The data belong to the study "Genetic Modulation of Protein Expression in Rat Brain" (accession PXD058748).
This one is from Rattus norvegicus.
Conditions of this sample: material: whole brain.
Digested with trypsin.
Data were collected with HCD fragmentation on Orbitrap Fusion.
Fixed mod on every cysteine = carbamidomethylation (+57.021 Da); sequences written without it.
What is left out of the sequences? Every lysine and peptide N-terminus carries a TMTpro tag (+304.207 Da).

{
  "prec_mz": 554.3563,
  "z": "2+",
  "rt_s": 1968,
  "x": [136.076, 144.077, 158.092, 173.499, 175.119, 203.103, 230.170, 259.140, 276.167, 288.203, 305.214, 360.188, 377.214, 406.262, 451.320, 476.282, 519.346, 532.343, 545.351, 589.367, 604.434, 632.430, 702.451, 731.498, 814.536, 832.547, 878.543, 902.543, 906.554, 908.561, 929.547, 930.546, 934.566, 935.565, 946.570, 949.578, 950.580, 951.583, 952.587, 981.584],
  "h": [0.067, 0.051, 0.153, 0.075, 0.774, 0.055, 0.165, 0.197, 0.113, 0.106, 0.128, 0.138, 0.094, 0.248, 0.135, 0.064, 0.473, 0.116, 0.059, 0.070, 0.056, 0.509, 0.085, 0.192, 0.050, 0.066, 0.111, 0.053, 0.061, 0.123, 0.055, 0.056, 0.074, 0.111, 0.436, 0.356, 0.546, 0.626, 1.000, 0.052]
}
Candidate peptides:
- TIIVTTR - 0.99
PTMs: only the fixed ones | Molecular formula: C43[13C]7H91N11[15N]2O14 | Calculated monoisotopic mass: 1106.6984 Da | Intensity explained: 45% | Backbone bonds with an ion: 6 of 6 | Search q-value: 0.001 | Protein's organism: Rattus norvegicus | Measured neutral mass: 1106.698 Da
Peak labels:
158.09,y1-NH3
175.12,y1
203.10,internal TT
259.14,y2-NH3
276.17,y2
305.21,cleaved tag
360.19,y3-NH3
377.21,y3
406.26,b1
476.28,y4
519.35,b2
545.35,prec-H2O²⁺
589.37,y5
604.43,a3
632.43,b3
702.45,y6
731.50,b4
814.54,b5-H2O
832.55,b5